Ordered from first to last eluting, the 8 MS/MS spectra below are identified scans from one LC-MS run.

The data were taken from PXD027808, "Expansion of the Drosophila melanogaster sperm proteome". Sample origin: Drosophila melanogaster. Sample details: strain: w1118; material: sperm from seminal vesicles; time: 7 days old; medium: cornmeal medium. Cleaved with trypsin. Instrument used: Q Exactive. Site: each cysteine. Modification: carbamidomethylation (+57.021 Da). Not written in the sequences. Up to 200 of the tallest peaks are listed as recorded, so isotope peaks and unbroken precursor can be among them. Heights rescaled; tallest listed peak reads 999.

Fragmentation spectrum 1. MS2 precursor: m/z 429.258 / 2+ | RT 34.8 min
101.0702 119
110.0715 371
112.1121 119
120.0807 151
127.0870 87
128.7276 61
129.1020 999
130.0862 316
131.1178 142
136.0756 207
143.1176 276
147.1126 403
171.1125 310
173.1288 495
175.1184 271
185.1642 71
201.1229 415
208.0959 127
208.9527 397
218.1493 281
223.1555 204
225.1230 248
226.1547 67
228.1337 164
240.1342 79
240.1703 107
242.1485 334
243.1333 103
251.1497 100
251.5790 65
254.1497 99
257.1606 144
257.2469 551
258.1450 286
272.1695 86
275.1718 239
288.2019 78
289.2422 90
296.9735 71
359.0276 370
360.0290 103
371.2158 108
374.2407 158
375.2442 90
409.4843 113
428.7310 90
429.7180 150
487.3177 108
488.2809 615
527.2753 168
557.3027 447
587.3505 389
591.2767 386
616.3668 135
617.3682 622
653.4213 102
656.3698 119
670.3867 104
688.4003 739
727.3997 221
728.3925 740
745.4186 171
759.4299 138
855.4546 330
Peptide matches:
* LQEIVQK, probability 98%
Peaks accounted for:
mz,ion
147.1126,y1
275.1718,y2
374.2407,y3
487.3177,y4
616.3668,y5
242.1485,b2
129.1020,y1-H2O
130.0862,y1-NH3
257.1606,y2-H2O
258.1450,y2-NH3
727.3997,y6-NH3
225.1230,b2-NH3
101.0702,Q immonium

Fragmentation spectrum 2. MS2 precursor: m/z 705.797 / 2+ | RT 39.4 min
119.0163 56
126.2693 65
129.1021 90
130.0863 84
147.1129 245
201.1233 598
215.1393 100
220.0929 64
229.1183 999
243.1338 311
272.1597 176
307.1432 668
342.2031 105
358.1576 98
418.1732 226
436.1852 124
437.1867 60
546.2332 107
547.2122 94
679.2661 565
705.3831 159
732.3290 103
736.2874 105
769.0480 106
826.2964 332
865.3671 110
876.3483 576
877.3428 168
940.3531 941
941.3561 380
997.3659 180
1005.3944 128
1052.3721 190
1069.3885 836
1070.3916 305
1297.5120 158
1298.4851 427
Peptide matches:
* IDIENM(ox)DQECK, probability 99%
Peaks accounted for:
mz,ion
147.1129,y1
307.1432,y2
436.1852,y3
679.2661,y5
826.2964,y6
940.3531,y7
1069.3885,y8
1297.5120,y10
229.1183,b2
342.2031,b3
732.3290,b6
129.1021,y1-H2O
130.0863,y1-NH3
418.1732,y3-H2O
546.2332,y4-H2O
547.2122,y4-NH3
876.3483,y7-CH4SO
1005.3944,y8-CH4SO
1052.3721,y8-NH3
201.1233,a2
215.1393,int. IE-CO
243.1338,int. IE
437.1867,y3 13C
941.3561,y7 13C
1070.3916,y8 13C

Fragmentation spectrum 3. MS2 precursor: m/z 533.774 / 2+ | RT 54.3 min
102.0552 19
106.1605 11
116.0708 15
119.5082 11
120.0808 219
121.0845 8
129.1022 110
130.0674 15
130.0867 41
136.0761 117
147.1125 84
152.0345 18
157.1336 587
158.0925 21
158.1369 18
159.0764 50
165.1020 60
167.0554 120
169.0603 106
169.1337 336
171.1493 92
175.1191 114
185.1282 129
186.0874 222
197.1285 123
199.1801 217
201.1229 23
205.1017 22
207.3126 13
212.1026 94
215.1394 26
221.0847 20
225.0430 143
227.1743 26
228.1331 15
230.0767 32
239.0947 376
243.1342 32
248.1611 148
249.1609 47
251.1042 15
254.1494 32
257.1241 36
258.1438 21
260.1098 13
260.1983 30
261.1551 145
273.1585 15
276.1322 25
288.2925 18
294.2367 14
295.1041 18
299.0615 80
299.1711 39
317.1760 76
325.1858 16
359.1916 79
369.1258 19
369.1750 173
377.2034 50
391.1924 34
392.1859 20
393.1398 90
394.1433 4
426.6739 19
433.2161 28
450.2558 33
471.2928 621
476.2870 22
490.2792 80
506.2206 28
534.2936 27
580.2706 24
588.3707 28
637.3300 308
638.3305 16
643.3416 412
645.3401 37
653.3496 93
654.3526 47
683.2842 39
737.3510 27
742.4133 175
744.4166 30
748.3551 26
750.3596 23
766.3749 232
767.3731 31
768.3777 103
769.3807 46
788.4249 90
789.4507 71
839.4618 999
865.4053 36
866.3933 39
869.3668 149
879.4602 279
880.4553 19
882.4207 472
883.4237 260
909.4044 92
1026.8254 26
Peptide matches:
* ALNDYLETK, probability 99%
Peaks accounted for:
mz,ion
147.1125,y1
248.1611,y2
377.2034,y3
653.3496,y5
768.3777,y6
882.4207,y7
185.1282,b2
299.1711,b3
129.1022,y1-H2O
130.0867,y1-NH3
359.1916,y3-H2O
750.3596,y6-H2O
157.1336,a2
393.1398,int. NDY
506.2206,int. LNDY
102.0552,E immonium
136.0761,Y immonium
158.1369,a2 13C
394.1433,int. NDY 13C
654.3526,y5 13C
769.3807,y6 13C
883.4237,y7 13C
Probably mixed in: LIPVGDPNLK (2+), giving b2 227.1743, y2 260.1983, y4 471.2928, y6 643.3416, y7 742.4133, y8 839.4618

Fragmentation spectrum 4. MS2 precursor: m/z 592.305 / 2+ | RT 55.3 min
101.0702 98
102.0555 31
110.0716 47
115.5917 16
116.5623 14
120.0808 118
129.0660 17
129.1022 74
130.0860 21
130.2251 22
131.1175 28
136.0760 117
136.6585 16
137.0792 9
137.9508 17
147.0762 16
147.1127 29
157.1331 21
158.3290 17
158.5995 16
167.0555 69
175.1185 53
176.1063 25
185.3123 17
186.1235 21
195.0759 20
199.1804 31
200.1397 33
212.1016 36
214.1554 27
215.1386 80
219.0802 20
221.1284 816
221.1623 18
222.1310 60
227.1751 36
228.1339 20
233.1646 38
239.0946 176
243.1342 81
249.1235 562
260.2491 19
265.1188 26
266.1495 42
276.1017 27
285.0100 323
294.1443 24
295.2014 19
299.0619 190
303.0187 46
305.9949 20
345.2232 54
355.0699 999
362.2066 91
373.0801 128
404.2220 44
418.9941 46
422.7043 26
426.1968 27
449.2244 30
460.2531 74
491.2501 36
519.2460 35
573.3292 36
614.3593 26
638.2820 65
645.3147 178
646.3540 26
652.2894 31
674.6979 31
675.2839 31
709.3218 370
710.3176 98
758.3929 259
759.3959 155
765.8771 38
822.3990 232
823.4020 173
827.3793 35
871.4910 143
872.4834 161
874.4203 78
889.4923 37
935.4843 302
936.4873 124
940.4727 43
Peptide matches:
* TFLLAM(ox)QSEK, probability 99%
Peaks accounted for:
mz,ion
147.1127,y1
491.2501,y4
638.2820,y5
709.3218,y6
822.3990,y7
935.4843,y8
249.1235,b2
362.2066,b3
129.1022,y1-H2O
130.0860,y1-NH3
871.4910,y8-CH4SO
221.1284,a2
101.0702,Q immonium
102.0555,E immonium
120.0808,F immonium
222.1310,a2 13C
823.4020,y7 13C
936.4873,y8 13C

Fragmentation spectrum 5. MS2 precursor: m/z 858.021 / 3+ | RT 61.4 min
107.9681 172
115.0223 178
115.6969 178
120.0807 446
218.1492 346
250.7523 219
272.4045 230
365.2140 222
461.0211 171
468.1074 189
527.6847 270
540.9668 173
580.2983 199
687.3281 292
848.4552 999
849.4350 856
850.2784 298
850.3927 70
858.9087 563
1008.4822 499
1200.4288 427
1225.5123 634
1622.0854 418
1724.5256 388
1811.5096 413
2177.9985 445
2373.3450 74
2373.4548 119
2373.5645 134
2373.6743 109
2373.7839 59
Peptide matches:
* HEGCPCETTQFGCCPDGLTFAK, probability 90%
Peaks accounted for:
mz,ion
218.1492,y2
365.2140,y3
848.4552,y8
1008.4822,y9
1225.5123,y11
1200.4288,b10
527.6847,b9-H2O++
120.0807,F immonium

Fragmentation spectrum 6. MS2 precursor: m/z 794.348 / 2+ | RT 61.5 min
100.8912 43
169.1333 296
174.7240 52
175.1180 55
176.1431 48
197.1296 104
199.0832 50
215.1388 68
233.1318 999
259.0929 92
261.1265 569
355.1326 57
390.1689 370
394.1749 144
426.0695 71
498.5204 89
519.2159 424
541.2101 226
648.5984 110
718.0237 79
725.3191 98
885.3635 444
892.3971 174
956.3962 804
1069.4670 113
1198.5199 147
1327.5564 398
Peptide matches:
* M(ox)IEEIACAIM(ox)SCK, probability 99%
Peaks accounted for:
mz,ion
394.1749,y3
541.2101,y4
725.3191,y6
885.3635,y7
956.3962,y8
1069.4670,y9
1198.5199,y10
1327.5564,y11
261.1265,b2
390.1689,b3
519.2159,b4
892.3971,y8-CH4SO
197.1296,b2-CH4SO
233.1318,a2
259.0929,int. EE

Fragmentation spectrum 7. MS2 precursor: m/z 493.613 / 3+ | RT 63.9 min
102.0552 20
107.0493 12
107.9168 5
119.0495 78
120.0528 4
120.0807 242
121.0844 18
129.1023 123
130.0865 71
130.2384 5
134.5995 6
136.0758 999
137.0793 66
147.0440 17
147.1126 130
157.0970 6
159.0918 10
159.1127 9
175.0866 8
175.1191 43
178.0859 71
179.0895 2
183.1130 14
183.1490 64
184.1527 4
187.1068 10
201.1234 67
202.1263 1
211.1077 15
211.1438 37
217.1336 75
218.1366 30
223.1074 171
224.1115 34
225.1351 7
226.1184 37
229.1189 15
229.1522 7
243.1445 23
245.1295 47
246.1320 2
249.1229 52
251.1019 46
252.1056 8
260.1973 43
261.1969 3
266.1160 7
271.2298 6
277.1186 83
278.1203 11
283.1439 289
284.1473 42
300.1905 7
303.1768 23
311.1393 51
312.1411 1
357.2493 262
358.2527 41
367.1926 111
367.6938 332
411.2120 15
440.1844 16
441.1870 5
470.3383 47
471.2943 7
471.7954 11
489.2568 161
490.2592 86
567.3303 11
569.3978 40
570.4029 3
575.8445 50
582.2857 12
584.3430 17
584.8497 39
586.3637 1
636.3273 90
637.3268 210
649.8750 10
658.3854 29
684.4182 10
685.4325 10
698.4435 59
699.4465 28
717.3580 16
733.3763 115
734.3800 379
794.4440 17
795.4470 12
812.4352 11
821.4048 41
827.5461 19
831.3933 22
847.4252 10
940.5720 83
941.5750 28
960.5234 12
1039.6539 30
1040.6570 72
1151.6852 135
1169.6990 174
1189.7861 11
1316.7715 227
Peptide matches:
* YFEVNKEVLPLK, probability 99%
Peaks accounted for:
mz,ion
147.1126,y1
260.1973,y2
357.2493,y3
470.3383,y4
569.3978,y5
698.4435,y6
940.5720,y8
1039.6539,y9
584.8497,y10++
658.3854,y11++
311.1393,b2
440.1844,b3
129.1023,y1-H2O
130.0865,y1-NH3
575.8445,y10-H2O++
649.8750,y11-NH3++
283.1439,a2
183.1490,int. LP-CO
201.1234,int. EV-CO
211.1077,int. EV-H2O
211.1438,int. LP
229.1189,int. EV
243.1445,int. NK
249.1229,int. FE-CO
277.1186,int. FE
102.0552,E immonium
120.0807,F immonium
136.0758,Y immonium
121.0844,F immonium 13C
137.0793,Y immonium 13C
184.1527,int. LP-CO 13C
202.1263,int. EV-CO 13C
278.1203,int. FE 13C
284.1473,a2 13C
312.1411,b2 13C
358.2527,y3 13C
441.1870,b3 13C
570.4029,y5 13C
699.4465,y6 13C
941.5750,y8 13C

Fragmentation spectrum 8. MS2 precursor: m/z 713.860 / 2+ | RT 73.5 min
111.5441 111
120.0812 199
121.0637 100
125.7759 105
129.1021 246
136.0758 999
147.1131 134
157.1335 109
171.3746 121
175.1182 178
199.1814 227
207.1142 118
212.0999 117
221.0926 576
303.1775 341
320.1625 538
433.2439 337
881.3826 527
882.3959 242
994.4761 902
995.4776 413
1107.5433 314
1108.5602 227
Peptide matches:
* GYVIIWNYDQR, probability 99%
Peaks accounted for:
mz,ion
175.1182,y1
303.1775,y2
881.3826,y6
994.4761,y7
1107.5433,y8
221.0926,b2
320.1625,b3
433.2439,b4
136.0758,Y immonium
995.4776,y7 13C